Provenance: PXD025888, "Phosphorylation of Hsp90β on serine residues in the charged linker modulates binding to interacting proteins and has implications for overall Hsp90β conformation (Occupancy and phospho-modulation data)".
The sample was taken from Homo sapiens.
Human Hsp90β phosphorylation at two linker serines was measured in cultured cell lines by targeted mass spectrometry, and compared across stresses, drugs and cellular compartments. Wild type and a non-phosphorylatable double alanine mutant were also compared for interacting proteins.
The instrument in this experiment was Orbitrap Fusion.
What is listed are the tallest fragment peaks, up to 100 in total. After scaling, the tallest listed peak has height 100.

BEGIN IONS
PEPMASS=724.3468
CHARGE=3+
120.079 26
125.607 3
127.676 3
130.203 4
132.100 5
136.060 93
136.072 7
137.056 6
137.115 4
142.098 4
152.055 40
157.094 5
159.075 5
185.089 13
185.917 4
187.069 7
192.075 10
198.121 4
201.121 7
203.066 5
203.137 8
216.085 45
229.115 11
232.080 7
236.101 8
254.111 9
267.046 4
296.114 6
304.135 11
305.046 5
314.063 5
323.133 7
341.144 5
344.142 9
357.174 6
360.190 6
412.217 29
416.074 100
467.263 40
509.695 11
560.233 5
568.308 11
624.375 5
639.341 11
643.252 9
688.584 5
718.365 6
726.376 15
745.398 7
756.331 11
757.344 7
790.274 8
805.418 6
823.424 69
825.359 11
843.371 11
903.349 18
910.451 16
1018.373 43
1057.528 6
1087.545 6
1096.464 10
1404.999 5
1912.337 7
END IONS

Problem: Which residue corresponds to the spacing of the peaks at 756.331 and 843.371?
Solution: A difference of 87.040 is observed; it matches serine (S), residue mass 87.032.

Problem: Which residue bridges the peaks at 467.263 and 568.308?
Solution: It works out to 101.045, which fits threonine (T) (residue mass 101.048).

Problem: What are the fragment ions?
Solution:
823.424  y8
467.263  y4
412.217  y8++
120.079  imm(F)
910.451  y9
726.376  y7
843.371  b7
639.341  y6
568.308  y5
756.331  b6
304.135  b3-H3PO4
825.359  b7-H2O
1096.464  b10-H2O
643.252  b5
757.344  b6 isotope
745.398  b7-H3PO4
805.418  y8-H2O
1057.528  y10
357.174  int(PSAT)
137.115  y1-H2O
142.098  y2++

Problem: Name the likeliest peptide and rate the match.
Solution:
1) S[Phospho]PHQLLSPSSFSPSATPSQK[Label:13C(6)15N(2)], 98%